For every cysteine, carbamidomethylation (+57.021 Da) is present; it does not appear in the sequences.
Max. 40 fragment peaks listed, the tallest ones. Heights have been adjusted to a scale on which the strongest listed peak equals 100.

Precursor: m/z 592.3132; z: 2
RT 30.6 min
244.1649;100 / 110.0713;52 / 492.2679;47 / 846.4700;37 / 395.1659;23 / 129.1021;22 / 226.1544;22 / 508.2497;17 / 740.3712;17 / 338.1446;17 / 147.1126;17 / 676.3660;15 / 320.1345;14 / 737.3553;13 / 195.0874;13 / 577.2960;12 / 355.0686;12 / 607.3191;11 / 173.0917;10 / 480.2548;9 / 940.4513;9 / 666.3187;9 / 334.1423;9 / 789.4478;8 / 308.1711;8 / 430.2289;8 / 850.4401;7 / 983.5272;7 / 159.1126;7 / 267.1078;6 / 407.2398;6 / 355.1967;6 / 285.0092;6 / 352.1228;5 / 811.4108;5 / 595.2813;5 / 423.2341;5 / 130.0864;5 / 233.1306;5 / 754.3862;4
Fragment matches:
147.1126: y(1) +K
244.1649: y(2) +P
430.2289: y(4) +GE
577.2960: y(5) +F
676.3660: y(6) +V
789.4478: y(7) +I
846.4700: y(8) +G
983.5272: y(9) +H
492.2679: y(9)^2+
338.1446: b(3) +AEH
395.1659: b(4) +G
508.2497: b(5) +I
607.3191: b(6) +V
754.3862: b(7) +F
811.4108: b(8) +G
940.4513: b(9) +E
129.1021: y(1)-18
130.0864: y(1)-17
226.1544: y(2)-18
355.1967: y(3)-18
320.1345: b(3)-18
173.0917: a(2)
480.2548: a(5)
195.0874: internal HG
267.1078: internal EH
308.1711: internal HGI
407.2398: internal HGIV
110.0713: imm(H)
Top hit: AEHGIVFGEPK - very strong
Theoretical neutral mass: 1182.6033 Da | Bonds covered: 9 of 10 | Observed mass: 1182.612 Da | Cleavage: one end was not made by the enzyme | Residues whose order the peaks leave open: A1-E2

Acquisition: The proteins underwent trypsin digestion. Instrument used: Q Exactive. Fragmentation used: HCD.